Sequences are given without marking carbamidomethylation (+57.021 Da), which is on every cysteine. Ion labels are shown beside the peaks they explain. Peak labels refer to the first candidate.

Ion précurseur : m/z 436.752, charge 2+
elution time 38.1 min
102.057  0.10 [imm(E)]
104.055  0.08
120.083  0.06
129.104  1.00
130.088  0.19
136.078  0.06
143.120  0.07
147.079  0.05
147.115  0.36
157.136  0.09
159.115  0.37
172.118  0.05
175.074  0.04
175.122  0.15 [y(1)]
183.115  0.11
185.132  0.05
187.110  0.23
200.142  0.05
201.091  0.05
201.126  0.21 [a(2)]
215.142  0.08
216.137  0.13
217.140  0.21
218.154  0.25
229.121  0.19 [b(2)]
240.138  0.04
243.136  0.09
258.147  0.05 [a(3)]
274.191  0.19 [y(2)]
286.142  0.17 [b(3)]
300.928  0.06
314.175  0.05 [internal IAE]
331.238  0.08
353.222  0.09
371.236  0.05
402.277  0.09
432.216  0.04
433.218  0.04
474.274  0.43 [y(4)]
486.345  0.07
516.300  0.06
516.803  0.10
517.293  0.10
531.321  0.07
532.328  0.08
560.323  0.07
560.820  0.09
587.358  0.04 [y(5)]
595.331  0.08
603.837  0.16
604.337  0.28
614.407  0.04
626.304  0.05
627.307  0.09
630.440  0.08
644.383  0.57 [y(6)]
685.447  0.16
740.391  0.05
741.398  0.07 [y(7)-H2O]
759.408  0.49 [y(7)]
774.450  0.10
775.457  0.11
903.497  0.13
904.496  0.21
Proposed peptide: IDGIAEVR (prob. 99%)
Mods: none
Backbone bonds with an ion: 6 of 7
Stretches of unproven order: A5-E6

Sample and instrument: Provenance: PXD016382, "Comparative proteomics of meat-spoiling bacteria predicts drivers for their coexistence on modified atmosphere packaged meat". Conditions of this sample: material: bacterial cells; medium: meat simulation medium; time: exponential growth phase. Enzyme used for proteolysis: trypsin. The measurements used Q Exactive HF-X as the mass spectrometer and HCD for fragmentation.